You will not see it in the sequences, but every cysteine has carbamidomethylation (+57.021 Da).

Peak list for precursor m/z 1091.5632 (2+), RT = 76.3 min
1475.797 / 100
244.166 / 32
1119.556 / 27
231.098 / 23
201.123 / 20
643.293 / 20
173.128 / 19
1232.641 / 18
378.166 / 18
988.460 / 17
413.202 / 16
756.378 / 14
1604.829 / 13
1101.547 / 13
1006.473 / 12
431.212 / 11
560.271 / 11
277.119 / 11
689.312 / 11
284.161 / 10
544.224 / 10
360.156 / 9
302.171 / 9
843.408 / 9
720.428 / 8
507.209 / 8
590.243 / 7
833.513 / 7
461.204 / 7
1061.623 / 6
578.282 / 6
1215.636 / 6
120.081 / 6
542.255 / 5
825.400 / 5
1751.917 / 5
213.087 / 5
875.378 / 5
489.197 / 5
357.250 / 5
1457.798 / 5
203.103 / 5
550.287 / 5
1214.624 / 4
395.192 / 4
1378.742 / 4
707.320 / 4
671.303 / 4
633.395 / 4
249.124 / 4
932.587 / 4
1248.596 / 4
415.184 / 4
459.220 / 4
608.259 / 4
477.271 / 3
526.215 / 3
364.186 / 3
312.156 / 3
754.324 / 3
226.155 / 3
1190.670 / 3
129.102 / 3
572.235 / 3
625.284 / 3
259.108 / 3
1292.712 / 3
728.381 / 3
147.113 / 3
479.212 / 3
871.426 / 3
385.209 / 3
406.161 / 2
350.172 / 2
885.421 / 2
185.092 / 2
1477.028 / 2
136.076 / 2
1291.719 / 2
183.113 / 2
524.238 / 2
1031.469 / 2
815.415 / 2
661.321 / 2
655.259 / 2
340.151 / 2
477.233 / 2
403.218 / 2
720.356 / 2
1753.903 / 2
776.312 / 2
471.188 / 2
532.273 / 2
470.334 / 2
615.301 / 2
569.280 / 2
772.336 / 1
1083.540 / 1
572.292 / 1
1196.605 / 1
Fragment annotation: 147.113: y1 +K, 244.166: y2 +P, 357.250: y3 +I, 470.334: y4 +L, 633.395: y5 +Y, 720.428: y6 +S, 833.513: y7 +L, 932.587: y8 +V, 1061.623: y9 +E, 1190.670: y10 +E, 1291.719: y11 +T, 1378.742: y12 +S, 1475.797: y13 +P, 1604.829: y14 +E, 1751.917: y15 +F, 201.123: b2 +TV, 302.171: b3 +T, 431.212: b4 +E, 578.282: b5 +F, 707.320: b6 +E, 129.102: y1-H2O, 226.155: y2-H2O, 1457.798: y13-H2O, 183.113: b2-H2O, 284.161: b3-H2O, 413.202: b4-H2O, 560.271: b5-H2O, 689.312: b6-H2O, 173.128: a2, 403.218: a4, 550.287: a5, 185.092: internal PS, 203.103: internal TE-CO, 213.087: internal TE-H2O, 231.098: internal TE, 249.124: internal EF-CO, 259.108: internal EF-H2O, 277.119: internal EF, 360.156: internal TEF-H2O, 364.186: internal LSY, 378.166: internal TEF, 406.161: internal EFE, 415.184: internal EPST, 461.204: internal FEPS, 477.233: internal VTEF, 477.271: internal LSYL, 507.209: internal TEFE, 544.224: internal PSTEE, 643.293: internal PSTEEV, 120.081: Imm-F, 136.076: Imm-Y, 1292.712: y11 iso1
Candidates, best first:
1) TVTEFEPSTEEVLSYLIPK	high, 99%
PTMs: none | Mass error: +1.2 ppm | Matched intensity: 68% | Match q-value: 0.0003 | Residues the ladder does not order: T1-V2

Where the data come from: Digested with trypsin. Spectra were acquired on Orbitrap Exploris 480.